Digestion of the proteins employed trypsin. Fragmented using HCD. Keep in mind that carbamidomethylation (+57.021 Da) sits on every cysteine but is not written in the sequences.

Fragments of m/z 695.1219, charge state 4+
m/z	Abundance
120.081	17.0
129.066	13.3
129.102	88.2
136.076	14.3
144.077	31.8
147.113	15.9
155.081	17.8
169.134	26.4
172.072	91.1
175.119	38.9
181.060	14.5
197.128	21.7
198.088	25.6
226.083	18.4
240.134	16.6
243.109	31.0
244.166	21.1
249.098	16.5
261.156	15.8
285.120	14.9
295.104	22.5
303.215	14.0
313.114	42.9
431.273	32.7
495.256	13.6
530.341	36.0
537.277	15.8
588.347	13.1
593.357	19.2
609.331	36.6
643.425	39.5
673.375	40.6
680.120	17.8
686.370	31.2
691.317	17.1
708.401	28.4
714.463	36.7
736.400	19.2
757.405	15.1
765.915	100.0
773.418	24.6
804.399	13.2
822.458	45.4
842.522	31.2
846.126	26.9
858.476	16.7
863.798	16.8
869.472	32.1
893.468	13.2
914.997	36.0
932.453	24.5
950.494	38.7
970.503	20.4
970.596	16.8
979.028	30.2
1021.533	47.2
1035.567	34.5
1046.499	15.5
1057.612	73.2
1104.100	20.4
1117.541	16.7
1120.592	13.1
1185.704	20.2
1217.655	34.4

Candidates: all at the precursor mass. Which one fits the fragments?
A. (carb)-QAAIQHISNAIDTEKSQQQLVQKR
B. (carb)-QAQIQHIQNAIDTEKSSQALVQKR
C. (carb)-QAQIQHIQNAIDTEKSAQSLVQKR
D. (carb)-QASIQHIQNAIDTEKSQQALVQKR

Option D. Tally of matched b and y ions: 8 for A, 10 for B, 8 for C and 21 for D.

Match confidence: firm
Peak annotations: 765.915: y(13)++, 172.072: b(1), 1057.612: y(9), 822.458: y(14)++, 313.114: b(3)-NH3, 643.425: y(5), 175.119: y(1), 714.463: y(6), 914.997: y(16)++, 530.341: y(4), 1035.567: y(18)++, 431.273: y(3), 869.472: y(23)+++, 144.077: a(1), 842.522: y(7), 243.109: b(2), 979.028: y(17)++, 708.401: y(12)++, 932.453: b(8)-NH3, 1104.100: y(19)++, 1185.704: y(10), 593.357: y(10)++, 736.400: y(19)+++, 226.083: b(2)-NH3, 691.317: b(6)-NH3, 1117.541: b(10)-NH3, 1046.499: b(9)-NH3, 757.405: y(13)-NH3++, 303.215: y(2), 804.399: b(7)-NH3